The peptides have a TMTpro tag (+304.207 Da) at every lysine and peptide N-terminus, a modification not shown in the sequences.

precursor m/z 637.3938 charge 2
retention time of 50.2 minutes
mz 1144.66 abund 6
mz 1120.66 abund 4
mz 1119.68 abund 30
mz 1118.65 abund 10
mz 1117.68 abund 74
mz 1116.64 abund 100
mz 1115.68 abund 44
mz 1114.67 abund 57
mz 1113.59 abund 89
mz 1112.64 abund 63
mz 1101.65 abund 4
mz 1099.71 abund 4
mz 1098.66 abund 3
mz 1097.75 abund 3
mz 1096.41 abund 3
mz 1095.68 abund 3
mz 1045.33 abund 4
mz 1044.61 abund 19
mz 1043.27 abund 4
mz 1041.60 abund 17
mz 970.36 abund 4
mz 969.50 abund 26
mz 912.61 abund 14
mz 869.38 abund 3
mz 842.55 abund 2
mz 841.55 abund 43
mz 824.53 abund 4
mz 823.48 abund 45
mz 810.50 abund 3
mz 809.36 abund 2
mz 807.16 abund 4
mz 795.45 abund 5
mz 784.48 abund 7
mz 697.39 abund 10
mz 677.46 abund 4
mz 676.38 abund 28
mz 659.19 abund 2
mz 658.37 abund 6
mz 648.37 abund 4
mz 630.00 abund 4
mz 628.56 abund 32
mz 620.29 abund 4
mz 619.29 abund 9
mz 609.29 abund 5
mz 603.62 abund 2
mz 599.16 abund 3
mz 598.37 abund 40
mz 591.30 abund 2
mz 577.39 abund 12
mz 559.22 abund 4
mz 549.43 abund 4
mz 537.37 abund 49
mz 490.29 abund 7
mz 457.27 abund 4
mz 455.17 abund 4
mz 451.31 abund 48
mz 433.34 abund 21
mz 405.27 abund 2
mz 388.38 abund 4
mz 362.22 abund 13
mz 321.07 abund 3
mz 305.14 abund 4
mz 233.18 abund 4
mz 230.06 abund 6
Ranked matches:
- GAGSVFK	0.99
Modifications: only the fixed ones
Elemental formula: C46[13C]14H98N10[15N]4O15
Calculated monoisotopic mass: 1272.7687 Da
Matched intensity: 33%
Backbone bonds with an ion: 6 of 6
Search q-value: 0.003
From protein: Large ribosomal subunit protein uL2 (RpL8, Q9V3G1)
Species: Drosophila melanogaster
Precursor neutral mass: 1272.773 Da
Order taken from the database: none
Peak annotations:
mz 1144.66 abund 6 n/a
mz 1120.66 abund 4 n/a
mz 1119.68 abund 30 n/a
mz 1118.65 abund 10 n/a
mz 1117.68 abund 74 n/a
mz 1116.64 abund 100 n/a
mz 1115.68 abund 44 n/a
mz 1114.67 abund 57 n/a
mz 1113.59 abund 89 n/a
mz 1112.64 abund 63 n/a
mz 1101.65 abund 4 n/a
mz 1099.71 abund 4 n/a
mz 1098.66 abund 3 n/a
mz 1097.75 abund 3 n/a
mz 1096.41 abund 3 n/a
mz 1095.68 abund 3 n/a
mz 1045.33 abund 4 n/a
mz 1044.61 abund 19 n/a
mz 1043.27 abund 4 n/a
mz 1041.60 abund 17 n/a
mz 970.36 abund 4 n/a
mz 969.50 abund 26 n/a
mz 912.61 abund 14 y6
mz 869.38 abund 3 n/a
mz 842.55 abund 2 y5 isotope
mz 841.55 abund 43 y5
mz 824.53 abund 4 n/a
mz 823.48 abund 45 b6
mz 810.50 abund 3 n/a
mz 809.36 abund 2 n/a
mz 807.16 abund 4 n/a
mz 795.45 abund 5 a6
mz 784.48 abund 7 y4
mz 697.39 abund 10 y3
mz 677.46 abund 4 b5 isotope
mz 676.38 abund 28 b5
mz 659.19 abund 2 b5-H2O isotope
mz 658.37 abund 6 b5-H2O
mz 648.37 abund 4 a5
mz 630.00 abund 4 n/a
mz 628.56 abund 32 p-H2O++
mz 620.29 abund 4 n/a
mz 619.29 abund 9 n/a
mz 609.29 abund 5 n/a
mz 603.62 abund 2 n/a
mz 599.16 abund 3 n/a
mz 598.37 abund 40 y2
mz 591.30 abund 2 n/a
mz 577.39 abund 12 b4
mz 559.22 abund 4 b4-H2O
mz 549.43 abund 4 n/a
mz 537.37 abund 49 n/a
mz 490.29 abund 7 b3
mz 457.27 abund 4 n/a
mz 455.17 abund 4 n/a
mz 451.31 abund 48 y1
mz 433.34 abund 21 b2 or y1-H2O
mz 405.27 abund 2 a2
mz 388.38 abund 4 n/a
mz 362.22 abund 13 b1
mz 321.07 abund 3 n/a
mz 305.14 abund 4 n/a
mz 233.18 abund 4 n/a
mz 230.06 abund 6 n/a

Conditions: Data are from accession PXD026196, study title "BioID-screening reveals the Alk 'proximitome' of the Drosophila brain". Species: Drosophila melanogaster. Sample conditions: material: larval brain; extract: streptavidin pull-down of biotinylated proteins. Proteins were digested with trypsin. The instrument in this experiment was Orbitrap Fusion Lumos; ions were fragmented by CID. The fragment scans are low resolution (about ±0.5 m/z).